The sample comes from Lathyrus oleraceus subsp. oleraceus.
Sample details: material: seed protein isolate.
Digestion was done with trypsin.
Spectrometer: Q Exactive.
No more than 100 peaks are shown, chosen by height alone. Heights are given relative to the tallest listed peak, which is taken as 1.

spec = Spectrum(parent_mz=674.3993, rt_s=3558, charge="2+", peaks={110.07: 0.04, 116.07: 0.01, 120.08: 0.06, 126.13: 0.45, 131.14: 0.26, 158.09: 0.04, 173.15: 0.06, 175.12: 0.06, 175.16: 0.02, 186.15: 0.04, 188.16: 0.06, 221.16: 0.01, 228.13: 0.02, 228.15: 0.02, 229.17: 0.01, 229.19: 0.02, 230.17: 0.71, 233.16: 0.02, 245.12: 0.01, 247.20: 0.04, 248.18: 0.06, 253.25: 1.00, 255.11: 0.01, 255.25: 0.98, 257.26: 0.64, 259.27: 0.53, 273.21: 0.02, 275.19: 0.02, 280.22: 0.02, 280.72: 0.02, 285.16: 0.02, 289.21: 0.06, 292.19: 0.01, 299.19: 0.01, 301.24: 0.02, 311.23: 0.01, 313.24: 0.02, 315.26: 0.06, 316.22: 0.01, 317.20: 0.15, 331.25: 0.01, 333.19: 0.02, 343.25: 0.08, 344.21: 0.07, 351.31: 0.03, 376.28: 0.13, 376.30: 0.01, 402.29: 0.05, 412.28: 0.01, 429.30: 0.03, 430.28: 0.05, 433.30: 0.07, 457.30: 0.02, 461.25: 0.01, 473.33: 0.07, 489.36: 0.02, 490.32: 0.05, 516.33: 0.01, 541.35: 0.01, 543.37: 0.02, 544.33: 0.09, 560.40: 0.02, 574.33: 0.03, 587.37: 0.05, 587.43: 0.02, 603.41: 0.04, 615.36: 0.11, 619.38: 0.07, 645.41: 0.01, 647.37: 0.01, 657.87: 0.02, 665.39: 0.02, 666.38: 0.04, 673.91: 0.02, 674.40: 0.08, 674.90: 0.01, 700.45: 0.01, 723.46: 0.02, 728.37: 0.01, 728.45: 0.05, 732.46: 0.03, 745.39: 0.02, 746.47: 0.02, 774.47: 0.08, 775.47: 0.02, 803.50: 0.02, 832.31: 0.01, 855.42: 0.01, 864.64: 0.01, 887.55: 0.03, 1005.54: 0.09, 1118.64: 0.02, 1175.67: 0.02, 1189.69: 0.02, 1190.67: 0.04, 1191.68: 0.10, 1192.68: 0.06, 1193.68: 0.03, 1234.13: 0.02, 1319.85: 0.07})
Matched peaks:
175.12,y1
333.19,y3
461.25,y4
574.33,y5
745.39,y7
1005.54,y9
343.25,b1
490.32,b2
603.41,b3
774.47,b5
887.55,b6
158.09,y1-NH3
245.12,y2-NH3
728.37,y7-NH3
315.26,a1
746.47,a5
665.39,p-H2O^2+
674.40,p^2+
120.08,immonium F
230.17,intact tag
126.13,tag reporter
131.14,tag reporter
674.90,p^2+ M+1
Possible peptides:
#1 [TMT6plex]-LFLGNLQASR: 0.90
Modifications: a TMT 6/10/11-plex tag on the N-terminus
Chemical formula: C58[13C]4H103N16[15N]O16
Theoretical neutral mass: 1346.7873 Da
Bond coverage: 7 of 9
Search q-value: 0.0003
Source protein: GDP-mannose 4,6-dehydratase (KIW84_024501, A0A9D4YLQ8)
Species: Pisum sativum
Precursor neutral mass: 1346.784 Da
Probably co-isolated: [TMT6plex]-SLNALWGK[TMT6plex]/2 at m/z 673.91, with y1 376.28, y2 433.30, b3 544.33, b4 615.36, y3 619.38, b5 728.45, y4 732.46, y5 803.50